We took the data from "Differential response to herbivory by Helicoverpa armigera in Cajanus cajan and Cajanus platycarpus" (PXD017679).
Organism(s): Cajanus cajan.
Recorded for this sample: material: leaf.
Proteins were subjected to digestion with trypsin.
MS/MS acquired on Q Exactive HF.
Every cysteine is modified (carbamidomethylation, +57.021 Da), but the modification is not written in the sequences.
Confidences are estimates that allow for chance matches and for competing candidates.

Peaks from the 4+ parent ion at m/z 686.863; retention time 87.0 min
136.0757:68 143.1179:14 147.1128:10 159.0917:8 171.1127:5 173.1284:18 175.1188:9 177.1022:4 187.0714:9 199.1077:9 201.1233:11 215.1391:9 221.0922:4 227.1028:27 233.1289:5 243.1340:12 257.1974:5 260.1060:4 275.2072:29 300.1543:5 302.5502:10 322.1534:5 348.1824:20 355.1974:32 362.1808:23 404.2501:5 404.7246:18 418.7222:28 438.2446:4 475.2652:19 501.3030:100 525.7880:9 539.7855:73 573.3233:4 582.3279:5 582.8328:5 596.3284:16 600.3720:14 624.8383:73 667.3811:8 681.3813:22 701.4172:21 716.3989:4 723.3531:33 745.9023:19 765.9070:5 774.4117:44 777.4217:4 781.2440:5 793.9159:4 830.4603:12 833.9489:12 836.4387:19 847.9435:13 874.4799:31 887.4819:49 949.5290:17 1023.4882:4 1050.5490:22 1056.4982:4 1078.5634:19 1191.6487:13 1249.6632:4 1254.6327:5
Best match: SIDRNHLLEIGLEGFYGETVPEKK [confident, 99%]
Modifications: none | Formula: C123H194N32O39 | Bonds covered: 19 of 23 | Source protein: mannan endo-1,4-beta-mannosidase (KK1_010975, A0A151TXE1) | Position in protein: 172-195 | Species: Cajanus cajan | Precursor neutral mass: 2743.423 Da | Stretches of unproven order: S1-I2, D3-H6
Fragment matches:
136.0757 68 imm(Y)
143.1179 14 internal-IG-CO
147.1128 10 y1
159.0917 8 ?
171.1127 5 internal-IG
173.1284 18 a2
175.1188 9 ?
177.1022 4 ?
187.0714 9 internal-EG
199.1077 9 internal-PE-CO
201.1233 11 b2
215.1391 9 internal-LE-CO
221.0922 4 internal-YG
227.1028 27 internal-PE
233.1289 5 ?
243.1340 12 internal-LE
257.1974 5 y2-H2O
260.1060 4 ?
275.2072 29 y2
300.1543 5 internal-EIG
302.5502 10 ?
322.1534 5 ?
348.1824 20 ?
355.1974 32 internal-PEK
362.1808 23 b6^2+
404.2501 5 y3
404.7246 18 ?
418.7222 28 b7^2+
438.2446 4 ?
475.2652 19 b8^2+
501.3030 100 y4
525.7880 9 ?
539.7855 73 b9^2+
573.3233 4 ?
582.3279 5 ?
582.8328 5 ?
596.3284 16 b10^2+
600.3720 14 y5
624.8383 73 b11^2+
667.3811 8 ?
681.3813 22 b12^2+
701.4172 21 y6
716.3989 4 ?
723.3531 33 b6
745.9023 19 b13^2+
765.9070 5 ?
774.4117 44 b14^2+
777.4217 4 ?
781.2440 5 ?
793.9159 4 ?
830.4603 12 y7
833.9489 12 ?
836.4387 19 b7
847.9435 13 b15^2+
874.4799 31 ?
887.4819 49 y8
949.5290 17 b8
1023.4882 4 ?
1050.5490 22 y9
1056.4982 4 ?
1078.5634 19 b9
1191.6487 13 b10
1249.6632 4 ?
1254.6327 5 y11